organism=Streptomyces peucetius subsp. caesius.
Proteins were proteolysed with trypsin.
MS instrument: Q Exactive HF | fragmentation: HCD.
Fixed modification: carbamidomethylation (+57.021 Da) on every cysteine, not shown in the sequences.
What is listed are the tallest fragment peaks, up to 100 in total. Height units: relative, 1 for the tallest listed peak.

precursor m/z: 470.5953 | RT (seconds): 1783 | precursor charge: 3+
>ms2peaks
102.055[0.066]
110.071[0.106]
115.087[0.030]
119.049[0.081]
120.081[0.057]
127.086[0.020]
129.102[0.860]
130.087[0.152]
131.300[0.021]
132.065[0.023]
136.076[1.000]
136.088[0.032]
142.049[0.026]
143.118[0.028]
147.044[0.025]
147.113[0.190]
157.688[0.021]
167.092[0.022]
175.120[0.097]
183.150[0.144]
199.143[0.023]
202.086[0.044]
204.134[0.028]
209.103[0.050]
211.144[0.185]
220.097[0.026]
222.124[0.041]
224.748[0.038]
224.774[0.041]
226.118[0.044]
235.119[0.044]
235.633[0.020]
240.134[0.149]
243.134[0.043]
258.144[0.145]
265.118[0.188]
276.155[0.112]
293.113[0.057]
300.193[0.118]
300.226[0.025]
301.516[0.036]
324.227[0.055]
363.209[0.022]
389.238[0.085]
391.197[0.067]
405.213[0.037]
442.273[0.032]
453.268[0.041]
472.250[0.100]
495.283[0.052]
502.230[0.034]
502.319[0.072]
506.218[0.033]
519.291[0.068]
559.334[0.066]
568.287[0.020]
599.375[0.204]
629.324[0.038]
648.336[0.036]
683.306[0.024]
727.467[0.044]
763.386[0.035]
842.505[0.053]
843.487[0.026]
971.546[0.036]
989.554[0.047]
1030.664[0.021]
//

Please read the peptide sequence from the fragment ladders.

Precursor m/z 470.5953, charge 3+, neutral mass 1408.764 Da.

The y-ion series, read from the C-terminus, with a start of 19.018 (water plus a proton):
y1 147.113: +128.095 = K
y2 276.155: +129.042 = E
y3 389.238: +113.083 = L/I
y4 502.319: +113.081 = L/I
y5 599.375: +97.056 = P
y6 727.467: +128.092 = K
y7 842.505: +115.038 = D
y8 989.554: +147.049 = F
Remaining mass between the last y ion and MH+: 420.22 = a gap that this step does not resolve

Series: b; read from: N-terminus; start: a proton (1.007):
b2 293.113: +292.106 = a gap consistent with E + Y
b4 568.287: +275.174 = a gap consistent with F + K
b5 683.306: +115.019 = D

Between the cleavages of b 293.113 and y 989.554, by the precursor mass: 128.11 = K

Together the steps give [gap 292.106]KFDKPLLEK, with each open stretch written as its mass. Mass does not tell L from I, so L stands for either.

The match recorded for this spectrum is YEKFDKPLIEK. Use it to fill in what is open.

292.106 Da is YE, whose residues add up to 292.106.
Total: 1408.760 Da calculated, 1408.764 Da from the precursor.

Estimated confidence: 99%
Fragment matches:
102.055: imm. E
120.081: imm. F
129.102: y1-H2O
130.087: y1-NH3
136.076: imm. Y
147.113: y1
183.150: internal-PL-CO
211.144: internal-PL
243.134: internal-IE
258.144: y2-H2O
265.118: a2
276.155: y2
293.113: b2
300.193: y5^2
324.227: internal-PLI
389.238: y3
391.197: internal-KFD
405.213: internal-EKF
453.268: internal-PLIE
495.283: y8^2
502.319: y4
519.291: internal-KFDK
559.334: y9^2
568.287: b4
599.375: y5
683.306: b5
727.467: y6
842.505: y7
971.546: y8-H2O
989.554: y8